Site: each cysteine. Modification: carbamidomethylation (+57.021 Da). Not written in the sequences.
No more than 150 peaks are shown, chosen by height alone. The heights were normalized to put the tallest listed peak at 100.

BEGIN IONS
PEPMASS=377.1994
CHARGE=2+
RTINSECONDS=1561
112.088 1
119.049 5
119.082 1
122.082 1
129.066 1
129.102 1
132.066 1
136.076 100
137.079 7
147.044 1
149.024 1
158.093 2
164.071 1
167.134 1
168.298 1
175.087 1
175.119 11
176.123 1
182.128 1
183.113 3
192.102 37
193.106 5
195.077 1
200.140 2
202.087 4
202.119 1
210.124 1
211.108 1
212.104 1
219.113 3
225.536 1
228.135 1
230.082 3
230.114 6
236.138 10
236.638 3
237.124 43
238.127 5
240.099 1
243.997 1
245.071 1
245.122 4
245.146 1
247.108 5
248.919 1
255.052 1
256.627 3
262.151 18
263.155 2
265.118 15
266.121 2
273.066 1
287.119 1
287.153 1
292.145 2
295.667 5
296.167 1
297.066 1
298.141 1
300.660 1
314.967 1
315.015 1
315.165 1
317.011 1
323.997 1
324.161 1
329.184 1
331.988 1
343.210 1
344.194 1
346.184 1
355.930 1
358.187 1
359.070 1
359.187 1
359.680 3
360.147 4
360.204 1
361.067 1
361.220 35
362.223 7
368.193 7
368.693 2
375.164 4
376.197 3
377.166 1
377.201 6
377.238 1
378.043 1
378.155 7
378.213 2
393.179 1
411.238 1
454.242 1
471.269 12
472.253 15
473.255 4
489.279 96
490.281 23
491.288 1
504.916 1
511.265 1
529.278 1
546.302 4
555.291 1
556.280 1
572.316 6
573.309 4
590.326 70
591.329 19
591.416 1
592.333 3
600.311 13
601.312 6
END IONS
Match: YTQVSR
Match probability: 0.99
Lower-ranked matches: none in contention
PTMs: none
Calculated monoisotopic mass: 752.3817 Da
Error: +3.4 ppm
Cleavages seen: 5 of 5
Taxon: Homo sapiens
Measured neutral mass: 752.384 Da
Ions assigned: 175.119 y1+, 262.151 y2+, 361.220 y3+, 489.279 y4+, 245.146 y4++, 590.326 y5+, 295.667 y5++, 265.118 b2+, 393.179 b3+, 158.093 y1-NH3+, 245.122 y2-NH3+, 343.210 y3-H2O+, 344.194 y3-NH3+, 471.269 y4-H2O+, 472.253 y4-NH3+, 236.138 y4-H2O++, 572.316 y5-H2O+, 287.153 y5-NH3++, 247.108 b2-H2O+, 375.164 b3-H2O+, 237.124 a2+, 368.193 precursor-H2O++, 377.201 precursor++, 200.140 internal QV-CO, 202.119 internal TQ-CO, 212.104 internal TQ-H2O, 228.135 internal QV, 230.114 internal TQ, 315.165 internal QVS, 329.184 internal TQV, 112.088 imm R-NH3, 136.076 imm Y, 137.079 imm Y isotope, 176.123 y1+ isotope, 236.638 y4-H2O++ isotope, 238.127 a2+ isotope, 263.155 y2+ isotope, 266.121 b2+ isotope, 296.167 y5++ isotope, 362.223 y3+ isotope, 368.693 precursor-H2O++ isotope, 473.255 y4-NH3+ isotope, 490.281 y4+ isotope, 491.288 y4+ 2nd isotope, 591.329 y5+ isotope, 592.333 y5+ 2nd isotope

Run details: Species sampled: Homo sapiens. The proteins had been digested by trypsin. The peptide ions were fragmented by HCD.